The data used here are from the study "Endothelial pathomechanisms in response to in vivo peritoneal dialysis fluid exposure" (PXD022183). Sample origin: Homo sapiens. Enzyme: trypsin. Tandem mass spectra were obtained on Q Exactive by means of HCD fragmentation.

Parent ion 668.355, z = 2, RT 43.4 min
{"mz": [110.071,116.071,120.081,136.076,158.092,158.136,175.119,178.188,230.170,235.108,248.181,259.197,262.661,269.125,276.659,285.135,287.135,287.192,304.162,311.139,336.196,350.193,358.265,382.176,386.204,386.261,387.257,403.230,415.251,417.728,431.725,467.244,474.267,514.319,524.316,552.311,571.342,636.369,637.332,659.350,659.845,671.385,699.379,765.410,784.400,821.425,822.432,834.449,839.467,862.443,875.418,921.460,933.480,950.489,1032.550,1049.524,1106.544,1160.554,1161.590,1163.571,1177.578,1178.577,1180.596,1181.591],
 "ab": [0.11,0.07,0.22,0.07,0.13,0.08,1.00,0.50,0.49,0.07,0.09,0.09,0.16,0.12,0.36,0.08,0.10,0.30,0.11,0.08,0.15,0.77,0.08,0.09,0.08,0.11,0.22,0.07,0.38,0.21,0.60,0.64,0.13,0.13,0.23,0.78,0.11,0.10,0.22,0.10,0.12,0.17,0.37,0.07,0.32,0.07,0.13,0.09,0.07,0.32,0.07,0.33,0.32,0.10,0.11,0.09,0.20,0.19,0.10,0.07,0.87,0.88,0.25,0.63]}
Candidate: (+229.16)-GQHFYAVER [0.99]
Modified residues: a TMT 6/10/11-plex tag on the N-terminus; Theoretical neutral mass: 1334.6934 Da; Backbone bonds with an ion: 8 of 8; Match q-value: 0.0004; Measured neutral mass: 1334.695 Da; Residues whose order the peaks leave open: none
Labelled peaks:
mz,ion
110.071,Imm-H
120.081,Imm-F
136.076,Imm-Y
158.092,y1-NH3
175.119,y1
230.170,tag ion
235.108,int. YA
259.197,a1
285.135,int. HF
287.135,y2-NH3
287.192,b1
304.162,y2
311.139,int. FY
350.193,b4^2+
382.176,int. FYA
386.204,y3-NH3
387.257,a2
403.230,y3
415.251,b2
431.725,b5^2+
467.244,b6^2+
474.267,y4
524.316,a3
552.311,b3
637.332,y5
659.350,p-H2O^2+
659.845,p-NH3^2+
671.385,a4
699.379,b4
784.400,y6
834.449,a5
862.443,b5
921.460,y7
933.480,b6
1032.550,b7
1049.524,y8
1161.590,b8